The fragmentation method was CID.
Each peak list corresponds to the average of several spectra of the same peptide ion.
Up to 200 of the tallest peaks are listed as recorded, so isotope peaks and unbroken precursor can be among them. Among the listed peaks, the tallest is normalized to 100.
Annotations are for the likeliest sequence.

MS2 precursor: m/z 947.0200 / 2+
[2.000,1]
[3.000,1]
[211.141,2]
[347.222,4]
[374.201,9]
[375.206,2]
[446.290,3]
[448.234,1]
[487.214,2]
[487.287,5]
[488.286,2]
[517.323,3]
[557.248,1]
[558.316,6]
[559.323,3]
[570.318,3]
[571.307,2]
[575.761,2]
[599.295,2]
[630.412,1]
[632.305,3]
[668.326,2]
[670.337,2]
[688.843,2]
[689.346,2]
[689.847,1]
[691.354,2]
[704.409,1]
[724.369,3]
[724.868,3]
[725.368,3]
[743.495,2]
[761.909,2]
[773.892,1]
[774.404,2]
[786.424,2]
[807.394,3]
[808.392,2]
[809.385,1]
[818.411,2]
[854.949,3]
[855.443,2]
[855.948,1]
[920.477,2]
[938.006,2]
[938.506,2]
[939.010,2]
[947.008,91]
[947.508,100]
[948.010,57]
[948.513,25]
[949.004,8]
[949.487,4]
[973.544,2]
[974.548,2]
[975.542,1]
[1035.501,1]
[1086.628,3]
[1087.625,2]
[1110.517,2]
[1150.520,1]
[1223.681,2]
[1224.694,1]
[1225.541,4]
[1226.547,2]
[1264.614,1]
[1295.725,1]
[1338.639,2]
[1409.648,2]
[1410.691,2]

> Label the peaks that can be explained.
347.222  y3 +LSK
446.290  y4 +V
517.323  y5 +A
630.412  y6 +I
743.495  y7 +L
973.544  y9 +DD
487.287  y9²⁺
1086.628  y10 +L
1223.681  y11 +H
704.409  y13²⁺ +IA
761.909  y14²⁺ +D
854.949  y16²⁺ +GE
599.295  b6
670.337  b7 +A
807.394  b8 +H
920.477  b9 +L
1035.501  b10 +D
1150.520  b11 +D
575.761  b11²⁺
632.305  b12²⁺ +L
688.843  b13²⁺ +I
724.369  b14²⁺ +A
773.892  b15²⁺ +V
571.307  a6
938.006  prec-H2O²⁺
947.008  prec²⁺
689.346  b13²⁺ 13C
689.847  b13²⁺ 13C2
724.868  b14²⁺ 13C
725.368  b14²⁺ 13C2
808.392  b8 13C
809.385  b8 13C2
855.443  y16²⁺ 13C
855.948  y16²⁺ 13C2
938.506  prec-H2O²⁺ 13C
939.010  prec-H2O²⁺ 13C2
947.508  prec²⁺ 13C
948.010  prec²⁺ 13C2
948.513  prec²⁺ 13C3
974.548  y9 13C
975.542  y9 13C2
1087.625  y10 13C
1224.694  y11 13C

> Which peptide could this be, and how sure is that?
LAGEDIAHLDDLIAVLSK 99%

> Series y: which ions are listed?
y3, y4, y5, y6, y7, y9, y10, y11, y13, y14 and y16.

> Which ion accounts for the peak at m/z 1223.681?
That peak, m/z 1223.681, is y11: the last 11 residues (HLDDLIAVLSK), charge 1+.

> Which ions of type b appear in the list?
b6, b7, b8, b9, b10, b11, b12, b13, b14 and b15.